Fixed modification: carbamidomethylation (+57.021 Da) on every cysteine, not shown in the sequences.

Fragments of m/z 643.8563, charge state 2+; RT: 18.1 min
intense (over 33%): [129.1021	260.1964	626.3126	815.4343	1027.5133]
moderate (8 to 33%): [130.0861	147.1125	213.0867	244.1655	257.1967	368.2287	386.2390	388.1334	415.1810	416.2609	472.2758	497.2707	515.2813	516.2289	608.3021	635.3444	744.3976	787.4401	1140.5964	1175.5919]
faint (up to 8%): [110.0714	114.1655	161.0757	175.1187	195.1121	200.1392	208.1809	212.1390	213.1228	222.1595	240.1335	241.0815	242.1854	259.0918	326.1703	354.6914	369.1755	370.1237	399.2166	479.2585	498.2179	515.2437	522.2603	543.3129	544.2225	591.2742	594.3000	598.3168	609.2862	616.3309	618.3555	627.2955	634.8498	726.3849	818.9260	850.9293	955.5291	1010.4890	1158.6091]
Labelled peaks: y1 at 147.1125, y2 at 260.1964, y4 at 472.2758, y5 at 543.3129, b7 at 744.3976, b8 at 815.4343, b10 at 1027.5133, b11 at 1140.5964, y1-H2O at 129.1021, y1-NH3 at 130.0861, y2-H2O at 242.1854, b7-H2O at 726.3849, b8-H2O^2 at 399.2166, b10-NH3 at 1010.4890, a8 at 787.4401, precursor-H2O^2 at 634.8498, precursor-NH3^2 at 635.3444, PDL internal at 326.1703
Peptide: RLATNTSAPDLK 80%
Observed mass: 1285.698 Da

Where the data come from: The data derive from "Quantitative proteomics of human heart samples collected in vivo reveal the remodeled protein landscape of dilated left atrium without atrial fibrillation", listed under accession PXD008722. Sample from Homo sapiens. Sample conditions: material: right atrium biopsy; clinical group: mitral valve regurgitation; fraction: 2. The digestion used trypsin. Spectra were acquired by HCD fragmentation; the instrument was Q Exactive.